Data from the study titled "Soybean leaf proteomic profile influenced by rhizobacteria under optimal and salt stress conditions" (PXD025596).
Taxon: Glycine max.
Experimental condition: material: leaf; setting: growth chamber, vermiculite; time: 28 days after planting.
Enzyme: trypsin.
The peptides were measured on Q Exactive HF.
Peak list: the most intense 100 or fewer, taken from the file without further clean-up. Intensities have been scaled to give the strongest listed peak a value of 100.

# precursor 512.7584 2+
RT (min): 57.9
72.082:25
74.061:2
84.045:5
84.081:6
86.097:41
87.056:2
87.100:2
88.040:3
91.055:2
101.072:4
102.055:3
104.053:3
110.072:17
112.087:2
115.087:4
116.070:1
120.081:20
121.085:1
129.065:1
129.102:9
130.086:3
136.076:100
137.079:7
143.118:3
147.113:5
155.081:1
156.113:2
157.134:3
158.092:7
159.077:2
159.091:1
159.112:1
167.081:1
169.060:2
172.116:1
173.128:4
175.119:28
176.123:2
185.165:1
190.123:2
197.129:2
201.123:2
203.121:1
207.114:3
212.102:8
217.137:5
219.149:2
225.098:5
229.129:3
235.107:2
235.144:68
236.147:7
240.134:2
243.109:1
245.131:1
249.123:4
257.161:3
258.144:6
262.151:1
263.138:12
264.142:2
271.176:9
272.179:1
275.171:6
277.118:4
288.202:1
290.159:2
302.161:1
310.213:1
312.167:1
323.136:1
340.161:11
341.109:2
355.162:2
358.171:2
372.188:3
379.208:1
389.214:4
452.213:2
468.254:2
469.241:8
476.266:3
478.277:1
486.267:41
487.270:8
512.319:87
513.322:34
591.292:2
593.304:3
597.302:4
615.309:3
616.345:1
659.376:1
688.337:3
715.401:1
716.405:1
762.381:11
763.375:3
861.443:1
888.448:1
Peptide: YVFEPNQK [secure]
Molecular formula: C48H69N11O14
Mass error: -0.3 ppm
Cleavages seen: 7 of 7
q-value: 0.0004
Taxon: Glycine max
Measured neutral mass: 1023.502 Da
Annotation: 72.082 (imm V) | 84.045 (imm E-H2O) | 84.081 (imm K-NH3) | 87.056 (imm N) | 101.072 (imm Q) | 102.055 (imm E) | 120.081 (imm F) | 121.085 (imm F isotope) | 129.102 (y1-H2O) | 130.086 (y1-NH3) | 136.076 (imm Y) | 137.079 (imm Y isotope) | 147.113 (y1) | 212.102 (int(PN)) | 235.144 (a2) | 236.147 (a2 isotope) | 243.109 (int(NQ)) | 245.131 (b2-H2O) | 249.123 (int(FE-CO)) | 257.161 (y2-H2O) | 258.144 (y2-NH3) | 263.138 (b2) | 264.142 (b2 isotope) | 275.171 (y2) | 277.118 (int(FE)) | 340.161 (int(PNQ)) | 372.188 (y3-NH3) | 389.214 (y3) | 468.254 (y4-H2O) | 469.241 (y4-NH3) | 486.267 (y4) | 487.270 (y4 isotope) | 597.302 (y5-H2O) | 615.309 (y5) | 762.381 (y6) | 861.443 (y7)